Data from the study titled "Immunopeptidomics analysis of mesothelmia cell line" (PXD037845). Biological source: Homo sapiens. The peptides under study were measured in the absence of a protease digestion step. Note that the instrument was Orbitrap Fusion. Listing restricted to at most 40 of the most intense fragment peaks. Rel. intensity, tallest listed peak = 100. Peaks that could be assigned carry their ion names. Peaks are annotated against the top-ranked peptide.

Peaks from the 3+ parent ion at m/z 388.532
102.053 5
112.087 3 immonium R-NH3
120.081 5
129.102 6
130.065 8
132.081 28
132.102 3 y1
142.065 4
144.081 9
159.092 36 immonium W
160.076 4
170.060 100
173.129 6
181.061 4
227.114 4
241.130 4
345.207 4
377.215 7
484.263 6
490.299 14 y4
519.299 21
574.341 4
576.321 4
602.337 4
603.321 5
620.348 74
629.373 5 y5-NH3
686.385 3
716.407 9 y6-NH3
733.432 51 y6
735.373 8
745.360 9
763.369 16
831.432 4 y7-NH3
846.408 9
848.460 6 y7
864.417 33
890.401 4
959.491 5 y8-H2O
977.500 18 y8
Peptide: WEDSRTRTI
Estimated confidence: high, 99%
Modifications: none
Formula: C49H78N16O17
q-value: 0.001
Protein: 3 beta-hydroxysteroid dehydrogenase type 7 (HSD3B7, Q9H2F3)
Residues: 350-358
Protein's organism: Homo sapiens
Residues whose order the peaks leave open: S4-R5, T6-T8